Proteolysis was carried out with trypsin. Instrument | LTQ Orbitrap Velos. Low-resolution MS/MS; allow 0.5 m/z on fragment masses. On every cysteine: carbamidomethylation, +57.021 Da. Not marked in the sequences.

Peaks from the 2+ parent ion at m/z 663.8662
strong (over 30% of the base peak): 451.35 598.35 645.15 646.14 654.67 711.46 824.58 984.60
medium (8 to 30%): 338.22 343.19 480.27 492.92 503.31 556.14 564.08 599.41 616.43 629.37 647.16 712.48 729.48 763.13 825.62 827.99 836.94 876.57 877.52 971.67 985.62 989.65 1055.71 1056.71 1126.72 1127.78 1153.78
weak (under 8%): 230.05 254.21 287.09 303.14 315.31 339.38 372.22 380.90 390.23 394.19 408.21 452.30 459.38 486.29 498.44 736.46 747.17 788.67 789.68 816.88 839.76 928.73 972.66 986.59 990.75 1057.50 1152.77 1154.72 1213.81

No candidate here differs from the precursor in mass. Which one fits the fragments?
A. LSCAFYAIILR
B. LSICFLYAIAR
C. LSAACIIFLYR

LSAACIIFLYR, option C. Matched b and y ions: 4 for A, 4 for B and 18 for C.

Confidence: secure, 99%
Peak assignments: 254.21 -> b3-H2O; 315.31 -> a4; 338.22 -> y2; 343.19 -> b4; 451.35 -> y3; 452.30 -> y3 13C; 486.29 -> b5-NH3; 492.92 -> y7^2+; 503.31 -> b5; 564.08 -> y9^2+; 598.35 -> y4; 599.41 -> y4 13C; 616.43 -> b6; 654.67 -> prec-H2O^2+; 711.46 -> y5; 712.48 -> y5 13C; 729.48 -> b7; 824.58 -> y6; 825.62 -> y6 13C; 876.57 -> b8; 877.52 -> b8 13C; 971.67 -> b9-H2O; 972.66 -> b9-H2O 13C; 984.60 -> y7; 985.62 -> y7 13C; 989.65 -> b9; 990.75 -> b9 13C; 1055.71 -> y8; 1056.71 -> y8 13C; 1126.72 -> y9; 1127.78 -> y9 13C; 1152.77 -> b10; 1213.81 -> y10